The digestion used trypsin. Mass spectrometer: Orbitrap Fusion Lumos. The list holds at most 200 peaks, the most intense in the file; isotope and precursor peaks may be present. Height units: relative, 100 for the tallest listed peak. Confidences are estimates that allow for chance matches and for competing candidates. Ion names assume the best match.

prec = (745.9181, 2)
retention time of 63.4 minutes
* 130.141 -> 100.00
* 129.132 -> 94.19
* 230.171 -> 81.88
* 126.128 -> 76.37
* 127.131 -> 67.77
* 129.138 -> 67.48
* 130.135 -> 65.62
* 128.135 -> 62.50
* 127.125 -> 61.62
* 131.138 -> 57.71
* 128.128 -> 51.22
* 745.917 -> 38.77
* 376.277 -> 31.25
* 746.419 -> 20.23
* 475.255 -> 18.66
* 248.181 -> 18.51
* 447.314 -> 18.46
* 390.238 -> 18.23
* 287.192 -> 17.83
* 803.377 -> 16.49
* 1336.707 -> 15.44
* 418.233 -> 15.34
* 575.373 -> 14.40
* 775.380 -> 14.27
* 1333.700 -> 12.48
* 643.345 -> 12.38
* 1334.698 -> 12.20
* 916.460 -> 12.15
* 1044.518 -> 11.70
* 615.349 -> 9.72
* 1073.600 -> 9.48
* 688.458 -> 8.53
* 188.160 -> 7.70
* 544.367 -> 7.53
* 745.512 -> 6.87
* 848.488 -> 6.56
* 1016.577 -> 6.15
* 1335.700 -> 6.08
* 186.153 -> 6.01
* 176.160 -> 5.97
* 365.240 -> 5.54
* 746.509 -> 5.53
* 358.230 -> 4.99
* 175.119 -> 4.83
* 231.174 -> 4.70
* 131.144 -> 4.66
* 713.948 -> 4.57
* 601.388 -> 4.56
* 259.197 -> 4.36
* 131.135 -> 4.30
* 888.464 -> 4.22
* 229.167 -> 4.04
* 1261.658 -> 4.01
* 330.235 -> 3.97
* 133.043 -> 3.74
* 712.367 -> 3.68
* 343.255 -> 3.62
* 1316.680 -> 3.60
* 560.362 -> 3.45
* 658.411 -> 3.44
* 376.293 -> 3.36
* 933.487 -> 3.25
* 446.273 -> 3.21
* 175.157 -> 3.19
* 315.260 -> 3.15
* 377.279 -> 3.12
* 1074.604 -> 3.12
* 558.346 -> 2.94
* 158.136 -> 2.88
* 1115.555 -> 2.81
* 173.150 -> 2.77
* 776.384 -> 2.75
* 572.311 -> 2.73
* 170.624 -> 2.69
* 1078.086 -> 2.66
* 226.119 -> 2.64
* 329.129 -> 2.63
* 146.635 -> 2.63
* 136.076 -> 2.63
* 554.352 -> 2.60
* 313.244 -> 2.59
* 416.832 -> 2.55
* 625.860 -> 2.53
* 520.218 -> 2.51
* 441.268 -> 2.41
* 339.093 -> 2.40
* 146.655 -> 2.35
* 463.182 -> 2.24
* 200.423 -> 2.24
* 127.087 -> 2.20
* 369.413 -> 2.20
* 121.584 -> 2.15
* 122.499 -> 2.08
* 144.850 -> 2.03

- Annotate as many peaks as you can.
  126.128 = reporter ion; 127.125 = reporter ion; 127.131 = reporter ion; 128.128 = reporter ion; 128.135 = reporter ion; 129.132 = reporter ion; 129.138 = reporter ion; 130.135 = reporter ion; 130.141 = reporter ion; 131.135 = reporter ion; 131.138 = reporter ion; 131.144 = reporter ion; 133.043 = imm(C(cam)); 226.119 = internal GPA; 230.171 = whole tag; 231.174 = whole tag M+1; 259.197 = a1+; 287.192 = b1+; 329.129 = internal PAC[+57.0215]; 376.277 = y1+; 377.279 = y1+ M+1; 390.238 = a2+; 418.233 = b2+; 447.314 = y2+; 475.255 = b3+; 558.346 = y3-NH3+; 572.311 = b4+; 575.373 = y3+; 615.349 = a5+; 643.345 = b5+; 688.458 = y4+; 745.917 = p++; 746.419 = p++ M+1; 775.380 = a6+; 776.384 = a6+ M+1; 803.377 = b6+; 848.488 = y5+; 888.464 = a7+; 916.460 = b7+; 1016.577 = y7+; 1044.518 = b8+; 1073.600 = y8+; 1074.604 = y8+ M+1; 1115.555 = b9+

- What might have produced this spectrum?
  1. [+229.1629]-GMGPAC[+57.0215]LQAK[+229.1629] 0.99

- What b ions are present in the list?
  b1, b2, b3, b4, b5, b6, b7, b8 and b9.

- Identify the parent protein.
  Glycine receptor subunit alpha-1 (Glra1, Q64018), residues 376 to 385.